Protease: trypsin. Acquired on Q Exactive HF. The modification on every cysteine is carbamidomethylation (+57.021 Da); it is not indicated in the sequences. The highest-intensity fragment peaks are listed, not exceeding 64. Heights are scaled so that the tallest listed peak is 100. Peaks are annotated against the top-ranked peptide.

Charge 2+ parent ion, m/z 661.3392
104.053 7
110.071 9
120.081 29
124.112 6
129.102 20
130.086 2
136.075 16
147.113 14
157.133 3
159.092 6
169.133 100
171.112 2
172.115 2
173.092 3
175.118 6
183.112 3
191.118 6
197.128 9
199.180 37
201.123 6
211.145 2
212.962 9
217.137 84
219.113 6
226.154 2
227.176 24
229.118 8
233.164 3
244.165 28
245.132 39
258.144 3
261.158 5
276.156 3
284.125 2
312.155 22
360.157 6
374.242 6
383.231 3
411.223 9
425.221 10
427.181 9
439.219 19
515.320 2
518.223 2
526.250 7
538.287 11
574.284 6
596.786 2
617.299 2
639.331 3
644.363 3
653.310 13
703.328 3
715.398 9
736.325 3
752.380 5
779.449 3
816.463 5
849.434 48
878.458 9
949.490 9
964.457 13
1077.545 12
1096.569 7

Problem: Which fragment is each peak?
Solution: 147.11 = y(1) +K; 276.16 = y(2) +E; 439.22 = y(3) +Y; 538.29 = y(4) +V; 653.31 = y(5) +D; 752.38 = y(6) +V; 849.43 = y(7) +P; 425.22 = y(7)^2+; 964.46 = y(8) +D; 1077.55 = y(9) +L; 245.13 = b(2) +LM; 129.10 = y(1)-18; 130.09 = y(1)-17; 258.14 = y(2)-18; 217.14 = a(2); 312.16 = int(DPV); 360.16 = int(MLD); 411.22 = int(PVDV); 427.18 = int(DPVD); 574.28 = int(PVDVY); 703.33 = int(PVDVYE); 104.05 = imm. M; 136.08 = imm. Y

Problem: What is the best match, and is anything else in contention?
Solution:
1. LMLDPVDVYEK: firm

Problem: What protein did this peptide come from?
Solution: Beta-lactamase-related domain-containing protein (DPMN_117232, A0A9D4QUP4), residues 218 to 228.

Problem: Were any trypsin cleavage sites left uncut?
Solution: None.

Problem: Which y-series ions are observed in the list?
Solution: y1, y2, y3, y4, y5, y6, y7, y8 and y9.

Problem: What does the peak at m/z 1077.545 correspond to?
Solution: m/z 1077.545 corresponds to y(9), i.e. the last 9 residues (LDPVDVYEK), charge 1+.